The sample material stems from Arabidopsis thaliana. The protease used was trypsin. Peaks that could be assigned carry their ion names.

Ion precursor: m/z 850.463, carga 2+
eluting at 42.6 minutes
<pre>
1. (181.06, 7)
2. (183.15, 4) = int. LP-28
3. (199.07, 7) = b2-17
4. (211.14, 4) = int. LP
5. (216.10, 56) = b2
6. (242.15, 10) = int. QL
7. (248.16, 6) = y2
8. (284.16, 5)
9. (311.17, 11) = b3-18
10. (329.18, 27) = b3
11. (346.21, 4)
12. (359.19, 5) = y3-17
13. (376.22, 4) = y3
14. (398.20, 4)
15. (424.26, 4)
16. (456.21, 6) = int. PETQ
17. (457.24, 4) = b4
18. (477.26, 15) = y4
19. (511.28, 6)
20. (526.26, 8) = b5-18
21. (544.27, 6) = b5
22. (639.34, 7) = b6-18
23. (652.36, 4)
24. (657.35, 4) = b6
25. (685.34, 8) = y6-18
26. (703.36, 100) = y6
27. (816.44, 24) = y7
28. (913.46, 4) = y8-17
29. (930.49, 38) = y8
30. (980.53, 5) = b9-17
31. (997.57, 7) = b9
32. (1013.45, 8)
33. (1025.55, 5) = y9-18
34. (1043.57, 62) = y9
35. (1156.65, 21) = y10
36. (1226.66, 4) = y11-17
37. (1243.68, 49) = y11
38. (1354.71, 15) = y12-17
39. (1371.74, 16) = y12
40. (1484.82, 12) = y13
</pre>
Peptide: SQLQSILNLPETQTK 99%
Chemical formula: C73H126N20O26
Theoretical neutral mass: 1698.9152 Da
Share of listed intensity explained: 93%
Bond coverage: 11 of 14
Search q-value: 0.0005
Taxon: Arabidopsis thaliana
Order not fixed by the main ion series: S1-Q2, P10-E11, T14-K15